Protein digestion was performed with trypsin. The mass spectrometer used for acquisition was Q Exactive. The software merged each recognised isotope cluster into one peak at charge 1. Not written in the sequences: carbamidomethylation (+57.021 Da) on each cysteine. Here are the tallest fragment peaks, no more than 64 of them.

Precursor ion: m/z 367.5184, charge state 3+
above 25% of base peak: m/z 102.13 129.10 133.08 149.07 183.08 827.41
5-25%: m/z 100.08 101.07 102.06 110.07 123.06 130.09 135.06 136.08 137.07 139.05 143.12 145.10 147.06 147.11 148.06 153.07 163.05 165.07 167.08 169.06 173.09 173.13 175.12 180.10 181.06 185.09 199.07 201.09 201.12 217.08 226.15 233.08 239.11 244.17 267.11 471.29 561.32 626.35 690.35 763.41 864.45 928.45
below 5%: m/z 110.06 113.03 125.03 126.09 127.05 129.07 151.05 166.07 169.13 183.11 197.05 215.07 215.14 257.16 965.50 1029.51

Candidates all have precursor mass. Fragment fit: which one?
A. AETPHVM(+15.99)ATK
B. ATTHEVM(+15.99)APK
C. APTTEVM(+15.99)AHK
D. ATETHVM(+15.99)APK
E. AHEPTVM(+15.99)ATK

B
Matching b and y ions: 3 for A, 7 for B, 2 for C, 5 for D and 3 for E.

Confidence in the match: 85%
Not ruled out: ATTHEIM(+15.99)GPK [10%]
Peak assignments (top candidate): 147.11 is y1; 244.17 is y2; 690.35 is y6; 827.41 is y7; 928.45 is y8; 1029.51 is y9; 173.09 is b2; 129.10 is y1-H2O; 130.09 is y1-NH3; 226.15 is y2-H2O; 626.35 is y6-CH4SO; 763.41 is y7-CH4SO; 864.45 is y8-CH4SO; 965.50 is y9-CH4SO; 145.10 is a2; 102.06 is imm(E); 110.07 is imm(H)